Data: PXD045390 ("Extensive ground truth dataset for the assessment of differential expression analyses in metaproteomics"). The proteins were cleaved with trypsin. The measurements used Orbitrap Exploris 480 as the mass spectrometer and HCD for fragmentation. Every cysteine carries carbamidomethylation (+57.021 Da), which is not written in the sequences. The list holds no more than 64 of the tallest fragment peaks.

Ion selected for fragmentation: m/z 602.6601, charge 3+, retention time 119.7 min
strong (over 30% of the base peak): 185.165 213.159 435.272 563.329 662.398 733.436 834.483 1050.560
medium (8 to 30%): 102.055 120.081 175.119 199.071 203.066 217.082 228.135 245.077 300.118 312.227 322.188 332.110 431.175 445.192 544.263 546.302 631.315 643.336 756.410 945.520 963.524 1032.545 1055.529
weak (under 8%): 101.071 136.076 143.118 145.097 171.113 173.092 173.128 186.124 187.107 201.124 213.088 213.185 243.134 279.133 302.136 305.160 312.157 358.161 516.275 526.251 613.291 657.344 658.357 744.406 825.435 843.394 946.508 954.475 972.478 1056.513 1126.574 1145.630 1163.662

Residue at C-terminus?
Arginine [R].

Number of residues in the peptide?
The peptide has 16 residues.

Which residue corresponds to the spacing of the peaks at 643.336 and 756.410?
Peak-to-peak difference 113.074; matches leucine or isoleucine (L/I), residue mass 113.084.

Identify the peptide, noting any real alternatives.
{"VLVSDELSETAVQIFR": 0.99}

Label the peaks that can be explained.
185.165 -> a2 | 662.398 -> y5 | 213.159 -> b2 | 563.329 -> y4 | 733.436 -> y6 | 834.483 -> y7 | 435.272 -> y3 | 1050.560 -> y9 | 102.055 -> imm(E) | 322.188 -> y2 | 175.119 -> y1 | 963.524 -> y8 | 332.110 -> int(SDE) | 1032.545 -> y9-H2O | 445.192 -> int(SDEL) | 643.336 -> b6 | 431.175 -> int(VSDE) | 756.410 -> b7 | 217.082 -> int(SE) | 120.081 -> imm(F) | 546.302 -> y4-NH3 | 312.227 -> b3 | 245.077 -> int(DE) | 1055.529 -> b10-H2O | 203.066 -> int(SD) | 199.071 -> int(SE-H2O) | 228.135 -> int(VQ) | 945.520 -> y8-H2O | 173.092 -> int(TA) | 173.128 -> int(LS-CO) | 143.118 -> int(AV-CO) | 825.435 -> b8-H2O | 171.113 -> int(AV) | 145.097 -> int(TA-CO) | 946.508 -> y8-NH3 | 201.124 -> int(LS) | 101.071 -> imm(Q) | 187.107 -> int(VS) | 305.160 -> y2-NH3 | 358.161 -> int(DEL) | 302.136 -> int(VSD) | 1145.630 -> y10-H2O | 954.475 -> b9-H2O | 243.134 -> int(EL) | 972.478 -> b9 | 1126.574 -> b11-H2O

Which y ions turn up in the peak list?
y1, y2, y3, y4, y5, y6, y7, y8 and y9.

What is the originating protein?
D-3-phosphoglycerate dehydrogenase (RL3960, Q1MC81, Rhizobium johnstonii), residues 5 to 20; number of other genes with the same peptide: 11.

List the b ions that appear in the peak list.
b2, b3, b6, b7 and b9.

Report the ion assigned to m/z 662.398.
Assignment for m/z 662.398: y5, i.e. the last 5 residues (VQIFR), charge 1+.